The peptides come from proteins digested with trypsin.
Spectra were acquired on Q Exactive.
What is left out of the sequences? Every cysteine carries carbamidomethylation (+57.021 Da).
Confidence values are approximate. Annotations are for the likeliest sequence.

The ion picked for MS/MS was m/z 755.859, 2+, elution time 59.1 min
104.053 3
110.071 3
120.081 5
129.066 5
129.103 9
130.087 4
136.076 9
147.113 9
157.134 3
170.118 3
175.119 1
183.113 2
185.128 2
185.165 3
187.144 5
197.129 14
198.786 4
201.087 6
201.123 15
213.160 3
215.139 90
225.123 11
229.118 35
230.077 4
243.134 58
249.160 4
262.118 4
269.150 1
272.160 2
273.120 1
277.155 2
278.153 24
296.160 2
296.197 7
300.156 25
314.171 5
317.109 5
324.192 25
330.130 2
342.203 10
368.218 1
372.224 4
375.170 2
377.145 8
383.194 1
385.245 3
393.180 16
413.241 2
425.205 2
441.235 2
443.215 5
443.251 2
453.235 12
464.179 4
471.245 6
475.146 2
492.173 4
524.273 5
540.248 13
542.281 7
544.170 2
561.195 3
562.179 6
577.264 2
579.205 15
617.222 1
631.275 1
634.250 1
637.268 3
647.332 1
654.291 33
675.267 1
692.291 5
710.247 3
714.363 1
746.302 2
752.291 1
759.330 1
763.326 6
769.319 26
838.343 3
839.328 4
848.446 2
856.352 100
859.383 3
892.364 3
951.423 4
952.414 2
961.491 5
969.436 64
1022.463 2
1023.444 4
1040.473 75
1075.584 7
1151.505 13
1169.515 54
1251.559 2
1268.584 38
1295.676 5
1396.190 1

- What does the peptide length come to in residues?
  Residue count: 13.

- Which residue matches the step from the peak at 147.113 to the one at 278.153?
  Observed difference: 131.040. Matching residue: methionine (M). Residue mass: 131.040.

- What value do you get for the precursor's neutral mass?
  Mass (neutral) 1509.703 Da, computed as (m/z − 1.00728) × 2.

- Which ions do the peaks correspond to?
  147.113 y1 +K, 278.153 y2 +M, 393.180 y3 +D, 540.248 y4 +F, 654.291 y5 +N, 769.319 y6 +D, 856.352 y7 +S, 969.436 y8 +L, 1040.473 y9 +A, 1169.515 y10 +E, 1268.584 y11 +V, 243.134 b2 +EI, 342.203 b3 +V, 471.245 b4 +E, 542.281 b5 +A, 129.103 y1-H2O, 130.087 y1-NH3, 375.170 y3-H2O, 637.268 y5-NH3, 752.291 y6-NH3, 838.343 y7-H2O, 839.328 y7-NH3, 951.423 y8-H2O, 952.414 y8-NH3, 1022.463 y9-H2O, 1023.444 y9-NH3, 1151.505 y10-H2O, 1251.559 y11-NH3, 225.123 b2-H2O, 324.192 b3-H2O, 453.235 b4-H2O, 524.273 b5-H2O, 215.139 a2, 443.251 a4, 157.134 internal AL-CO, 183.113 internal LS-H2O, 185.128 internal AL, 185.165 internal IV-CO, 201.087 internal EA, 201.123 internal LS, 213.160 internal IV, 229.118 internal VE, 230.077 internal DN, 262.118 internal NF, 272.160 internal ALS, 296.160 internal EAL-H2O, 300.156 internal VEA, 314.171 internal EAL, 317.109 internal SDN, 377.145 internal DNF, 413.241 internal IVEA, 464.179 internal SDNF, 492.173 internal DNFD, 104.053 immonium M, 120.081 immonium F

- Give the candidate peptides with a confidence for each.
  EIVEALSDNFDMK - 99%

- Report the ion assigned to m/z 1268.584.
  The peak at m/z 1268.584 belongs to y11, i.e. the last 11 residues (VEALSDNFDMK), charge 1+.